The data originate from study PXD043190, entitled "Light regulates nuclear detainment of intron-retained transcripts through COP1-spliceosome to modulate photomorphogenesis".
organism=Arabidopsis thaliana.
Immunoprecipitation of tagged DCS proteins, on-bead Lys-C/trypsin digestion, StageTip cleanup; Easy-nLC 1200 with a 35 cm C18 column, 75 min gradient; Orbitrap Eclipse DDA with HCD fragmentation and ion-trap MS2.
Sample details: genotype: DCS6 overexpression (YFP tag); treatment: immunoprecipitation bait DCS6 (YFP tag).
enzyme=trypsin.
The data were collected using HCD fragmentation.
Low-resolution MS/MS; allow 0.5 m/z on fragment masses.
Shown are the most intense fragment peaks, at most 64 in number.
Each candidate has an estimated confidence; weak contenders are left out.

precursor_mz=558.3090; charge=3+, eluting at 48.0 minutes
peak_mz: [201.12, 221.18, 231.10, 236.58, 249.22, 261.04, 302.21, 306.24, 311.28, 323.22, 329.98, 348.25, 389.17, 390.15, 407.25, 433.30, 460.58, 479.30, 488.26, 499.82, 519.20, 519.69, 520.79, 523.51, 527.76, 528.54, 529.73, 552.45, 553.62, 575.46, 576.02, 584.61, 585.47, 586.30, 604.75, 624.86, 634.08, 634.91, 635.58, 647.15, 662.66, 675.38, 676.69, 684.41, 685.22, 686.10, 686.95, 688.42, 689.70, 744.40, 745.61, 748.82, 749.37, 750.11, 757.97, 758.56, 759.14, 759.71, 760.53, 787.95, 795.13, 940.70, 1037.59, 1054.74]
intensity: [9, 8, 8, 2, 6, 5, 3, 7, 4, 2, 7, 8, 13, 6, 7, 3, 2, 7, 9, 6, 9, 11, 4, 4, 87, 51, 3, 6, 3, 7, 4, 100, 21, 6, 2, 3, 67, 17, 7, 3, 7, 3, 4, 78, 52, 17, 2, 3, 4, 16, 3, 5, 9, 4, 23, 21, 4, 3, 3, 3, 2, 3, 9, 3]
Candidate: SAFTVIPGRPLSSGQR
ID confidence: firm, 99%
Modifications: none; Theoretical neutral mass: 1671.9057 Da; Share of listed intensity explained: 53%; Backbone bonds with an ion: 7 of 15
Identified fragments:
mz,ion
306.24,b3
389.17,b4-H2O
407.25,b4
479.30,y9++
488.26,b5-H2O
519.20,y10-H2O++ or y10-NH3++
527.76,y10++
584.61,y11++
634.08,y12++
684.41,y13++
744.40,y7
757.97,y14++
1037.59,y10-NH3
1054.74,y10